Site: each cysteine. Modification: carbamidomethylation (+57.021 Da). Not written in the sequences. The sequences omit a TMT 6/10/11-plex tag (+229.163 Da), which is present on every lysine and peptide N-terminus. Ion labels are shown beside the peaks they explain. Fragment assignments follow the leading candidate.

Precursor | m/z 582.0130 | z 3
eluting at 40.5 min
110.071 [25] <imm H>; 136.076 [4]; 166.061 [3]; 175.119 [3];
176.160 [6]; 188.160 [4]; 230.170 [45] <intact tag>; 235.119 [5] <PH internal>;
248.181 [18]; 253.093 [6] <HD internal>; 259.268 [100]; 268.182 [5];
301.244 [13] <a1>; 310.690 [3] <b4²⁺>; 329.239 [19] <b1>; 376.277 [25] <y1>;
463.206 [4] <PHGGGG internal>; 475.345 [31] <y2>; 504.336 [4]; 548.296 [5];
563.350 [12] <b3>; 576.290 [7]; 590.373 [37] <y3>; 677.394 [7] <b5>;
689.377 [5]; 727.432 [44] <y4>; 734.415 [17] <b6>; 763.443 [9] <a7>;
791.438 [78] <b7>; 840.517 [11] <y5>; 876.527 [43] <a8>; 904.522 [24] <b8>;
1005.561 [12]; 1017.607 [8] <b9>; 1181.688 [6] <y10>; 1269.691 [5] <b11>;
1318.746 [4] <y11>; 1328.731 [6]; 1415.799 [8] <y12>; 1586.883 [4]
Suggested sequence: VPHGGGGIIHDVK 99%
Modified residues: only the fixed ones | Theoretical neutral mass: 1743.0197 Da | Precursor mass error: -1.5 ppm | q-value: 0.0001 | From protein: DNA-directed RNA polymerase subunit beta (rpoB, P37870) | Location: 879-891 | Taxon: Bacillus subtilis | Measured neutral mass: 1743.017 Da

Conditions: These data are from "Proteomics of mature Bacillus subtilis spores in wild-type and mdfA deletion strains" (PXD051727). The sample analysed here came from Bacillus subtilis PY79. The protein sample was treated with trypsin for digestion. The instrument in this experiment was Orbitrap Fusion.